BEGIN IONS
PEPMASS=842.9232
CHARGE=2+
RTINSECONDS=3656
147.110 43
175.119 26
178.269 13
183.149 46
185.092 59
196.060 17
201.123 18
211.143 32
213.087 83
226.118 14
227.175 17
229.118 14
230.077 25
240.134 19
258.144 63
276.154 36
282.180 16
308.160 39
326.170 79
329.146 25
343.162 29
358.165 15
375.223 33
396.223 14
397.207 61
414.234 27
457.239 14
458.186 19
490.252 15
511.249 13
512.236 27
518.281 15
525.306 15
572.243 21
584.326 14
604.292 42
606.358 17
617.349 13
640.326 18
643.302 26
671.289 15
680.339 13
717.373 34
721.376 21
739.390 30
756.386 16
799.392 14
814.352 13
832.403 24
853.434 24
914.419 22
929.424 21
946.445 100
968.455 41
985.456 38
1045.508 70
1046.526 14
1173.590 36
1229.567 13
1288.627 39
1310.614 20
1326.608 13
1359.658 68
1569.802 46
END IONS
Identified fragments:
ion	m/z
internal-PI-CO	183.149
a2	185.092
internal-DI-CO	201.123
internal-PI	211.143
b2	213.087
internal-DI	229.118
internal-ND	230.077
y2-H2O	258.144
y2	276.154
internal-PIA	282.180
b3-H2O	308.160
b3	326.170
internal-VND	329.146
internal-NDI	343.162
y3	375.223
b4	397.207
internal-ADKV	414.234
internal-DKVN	457.239
internal-DIND	458.186
y4	490.252
b5	512.236
y5	604.292
b6	640.326
y12++	680.339
y6	717.373
b7-H2O	721.376
b7	739.390
y7	832.403
b8	853.434
y8-NH3	929.424
y8	946.445
b9	968.455
y9	1045.508
y10	1173.590
y11	1288.627
b12	1310.614
y12	1359.658
y14	1569.802
Possible identities: {"DPIADKVNDINDVEK": "99%"}
Modifications: none
Bond coverage: 13 of 14
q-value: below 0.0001
Order taken from the database: E14-K15

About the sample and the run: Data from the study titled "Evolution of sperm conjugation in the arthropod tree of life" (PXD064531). Sample conditions: organism: Cuerna striata; material: spermatostyles (pooled from several males); extract: SDS-PAGE gel slice, in-gel tryptic digest; fraction: gel slice 4. The digesting enzyme was trypsin. Mass spectrometer: Orbitrap Fusion Lumos.